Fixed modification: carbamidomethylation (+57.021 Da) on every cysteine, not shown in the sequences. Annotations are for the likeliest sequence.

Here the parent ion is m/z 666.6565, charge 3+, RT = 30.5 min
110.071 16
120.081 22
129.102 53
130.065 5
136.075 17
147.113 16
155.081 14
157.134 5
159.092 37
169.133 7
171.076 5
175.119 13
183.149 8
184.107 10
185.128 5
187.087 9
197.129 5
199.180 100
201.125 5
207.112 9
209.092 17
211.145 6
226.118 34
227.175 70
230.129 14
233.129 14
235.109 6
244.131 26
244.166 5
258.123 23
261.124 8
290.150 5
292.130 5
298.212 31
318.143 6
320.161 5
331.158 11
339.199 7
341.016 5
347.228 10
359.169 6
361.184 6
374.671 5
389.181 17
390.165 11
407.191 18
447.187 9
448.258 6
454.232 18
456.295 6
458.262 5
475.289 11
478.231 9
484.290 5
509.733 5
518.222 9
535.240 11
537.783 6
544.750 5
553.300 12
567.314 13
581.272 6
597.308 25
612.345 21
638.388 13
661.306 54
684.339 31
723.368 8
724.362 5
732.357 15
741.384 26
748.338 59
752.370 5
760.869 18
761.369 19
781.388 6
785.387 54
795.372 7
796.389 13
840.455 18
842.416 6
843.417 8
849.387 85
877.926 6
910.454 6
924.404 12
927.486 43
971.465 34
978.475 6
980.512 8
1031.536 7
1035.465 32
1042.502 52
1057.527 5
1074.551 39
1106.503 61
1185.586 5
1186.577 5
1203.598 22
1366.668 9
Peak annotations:
mz,ion
147.113,y1 +K
347.228,y3 +SL
475.289,y4 +Q
612.345,y5 +H
741.384,y6 +E
840.455,y7 +V
927.486,y8 +S
1074.551,y9 +F
537.783,y9++
1203.598,y10 +E
1366.668,y11 +Y
732.357,y12++ +P
760.869,y13++ +G
796.389,y14++ +A
877.926,y15++ +Y
244.131,b2 +DK
407.191,b3 +Y
478.231,b4 +A
535.240,b5 +G
795.372,b7 +PY
924.404,b8 +E
129.102,y1-H2O
458.262,y4-NH3
723.368,y6-H2O
724.362,y6-NH3
910.454,y8-NH3
1057.527,y9-NH3
1185.586,y10-H2O
1186.577,y10-NH3
752.370,y13-NH3++
226.118,b2-H2O
389.181,b3-H2O
390.165,b3-NH3
518.222,b5-NH3
292.130,internal YAG
318.143,internal GPY
447.187,internal GPYE
110.071,imm H
120.081,imm F
136.075,imm Y
761.369,y13++ isotope
Leading candidate: DKYAGPYEFSVEHQSLK, 0.99
Modified residues: none; Molecular formula: C91H132N22O29; Explained intensity: 36%; Protein: Desmoglein 3 (DSG3, E1BM91); Residues: 518-534; Species: Bos taurus; Neutral mass: 1996.948 Da; Order not shown by the fragments: D1-K2, S15-L16
Likely interfering peptide: LIAWTSPQNM(ox)R (2+, m/z 666.84): y1 175.119, b2 227.175, b3 298.212, b4 484.290, y5 661.306, y6 748.338, y7 849.387, y8 1035.465, y9 1106.503

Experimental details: The sample was taken from Bos taurus. Recorded for this sample: strain: Holstein; material: rumen epithelium. Proteins were subjected to digestion with trypsin. Recorded with HCD fragmentation (instrument: Q Exactive HF).